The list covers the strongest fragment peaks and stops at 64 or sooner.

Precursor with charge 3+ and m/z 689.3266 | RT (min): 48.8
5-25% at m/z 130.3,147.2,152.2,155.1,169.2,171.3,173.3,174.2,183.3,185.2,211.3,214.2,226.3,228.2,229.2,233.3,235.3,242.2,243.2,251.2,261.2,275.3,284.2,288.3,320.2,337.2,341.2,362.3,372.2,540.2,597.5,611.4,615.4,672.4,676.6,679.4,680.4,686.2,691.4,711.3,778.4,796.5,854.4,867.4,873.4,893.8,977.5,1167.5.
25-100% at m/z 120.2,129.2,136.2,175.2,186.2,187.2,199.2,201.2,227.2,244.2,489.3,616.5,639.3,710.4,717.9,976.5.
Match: HLEC[+57.0215]VAYPELGM[+15.9949]EAIW[+3.9949]K
Assignment confidence: very likely
Lower-ranked matches: nothing close
Mods: carbamidomethylation on C4, oxidation on M12 and oxidation to kynurenine on W16
Molecular formula: C92H140N22O28S2
Theoretical neutral mass: 2064.9649 Da
Error: -3.3 ppm
Share of listed intensity explained: 32%
Backbone bonds with an ion: 9 of 16
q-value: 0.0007
Organism: Escherichia coli
Order not fixed by the main ion series: H1-L2, E3-C4, P8-L10, G11-E13, A14-I15
Peaks accounted for: 129.2 (y1-H2O), 136.2 (imm. Y), 147.2 (y1), 169.2 (y2++), 233.3 (b2-H2O), 251.2 (b2), 261.2 (y4++), 320.2 (b5++ or y2-NH3), 337.2 (y2), 362.3 (b3-H2O), 540.2 (b4), 597.5 (y10++), 639.3 (b5), 710.4 (b6), 711.3 (b6 isotope), 854.4 (y7), 873.4 (b7)

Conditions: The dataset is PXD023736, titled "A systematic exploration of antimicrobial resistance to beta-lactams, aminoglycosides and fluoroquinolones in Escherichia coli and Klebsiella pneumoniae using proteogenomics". The sample originates from Escherichia coli. Recorded for this sample: material: cell pellet; medium: Mueller-Hinton II broth; time: overnight culture. Cleavage enzyme: trypsin. Fragmentation was carried out by HCD, with Orbitrap Fusion Lumos as the instrument. Fragments were measured at unit resolution, so match them within 0.5 m/z.